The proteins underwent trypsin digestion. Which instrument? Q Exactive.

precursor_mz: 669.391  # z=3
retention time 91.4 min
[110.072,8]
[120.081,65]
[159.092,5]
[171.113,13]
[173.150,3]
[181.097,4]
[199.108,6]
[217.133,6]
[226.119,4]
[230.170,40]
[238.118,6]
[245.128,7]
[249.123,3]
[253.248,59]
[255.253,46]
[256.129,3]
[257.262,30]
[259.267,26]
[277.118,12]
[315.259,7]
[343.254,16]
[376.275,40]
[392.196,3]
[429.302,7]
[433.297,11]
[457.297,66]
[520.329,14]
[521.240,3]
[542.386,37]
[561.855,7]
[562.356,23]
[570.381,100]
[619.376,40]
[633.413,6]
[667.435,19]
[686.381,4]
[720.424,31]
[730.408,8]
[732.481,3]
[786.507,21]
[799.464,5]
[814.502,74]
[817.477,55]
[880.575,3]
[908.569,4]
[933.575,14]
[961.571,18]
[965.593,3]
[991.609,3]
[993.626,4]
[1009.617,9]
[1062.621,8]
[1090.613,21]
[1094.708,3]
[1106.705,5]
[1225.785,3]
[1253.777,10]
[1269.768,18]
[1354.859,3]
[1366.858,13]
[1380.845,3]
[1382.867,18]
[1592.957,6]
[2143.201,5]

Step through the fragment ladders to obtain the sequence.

At charge 3+, a precursor m/z of 669.391 gives a neutral mass of 2005.151 Da.

y-ion ladder, read starting at the C-terminus, from H2O plus a proton (19.018):
y1 376.275: +357.257 = K(+229.16)
y2 562.356: +186.081 = W
y3 619.376: +57.020 = G
y4 720.424: +101.048 = T
y5 817.477: +97.053 = P
Whole peptide (MH+) minus the last y ion: 1188.68 = a gap of unknown composition

In the b series, reading runs from the N-terminus and begins at a proton (1.007):
b1 343.254: +342.247 = L/I with the terminal +229.16
b2 457.297: +114.043 = N
b3 570.381: +113.084 = L/I
b4 667.435: +97.054 = P
b5 814.502: +147.067 = F
b6 961.571: +147.069 = F
b7 1090.613: +129.042 = E

Given the precursor mass, the b ion at 1090.613 and the y ion at 817.477 break bonds that are 99.08 apart: V

The matched peptide is [+229.1629]-LNLPFFEVPTGWK[+229.1629], calculated mass 2005.144 Da. The steps do not tell L from I, so the letters chosen there are not shown by the ladders.

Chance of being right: 0.99
Peak assignments: 376.275 y1 +K[+229.1629], 562.356 y2 +W, 619.376 y3 +G, 720.424 y4 +T, 817.477 y5 +P, 343.254 b1 +[+229.1629]-L, 457.297 b2 +N, 570.381 b3 +L, 667.435 b4 +P, 814.502 b5 +F, 961.571 b6 +F, 1090.613 b7 +E, 799.464 y5-H2O, 315.259 a1, 429.302 a2, 542.386 a3, 786.507 a5, 933.575 a6, 1062.621 a7, 171.113 internal-PT-CO, 181.097 internal-PT-H2O, 199.108 internal-PT, 217.133 internal-PF-CO, 238.118 internal-PTG-H2O, 245.128 internal-PF, 249.123 internal-FE-CO, 256.129 internal-PTG, 277.118 internal-FE, 392.196 internal-PFF, 521.240 internal-PFFE, 120.081 Imm-F, 159.092 Imm-W, 230.170 intact tag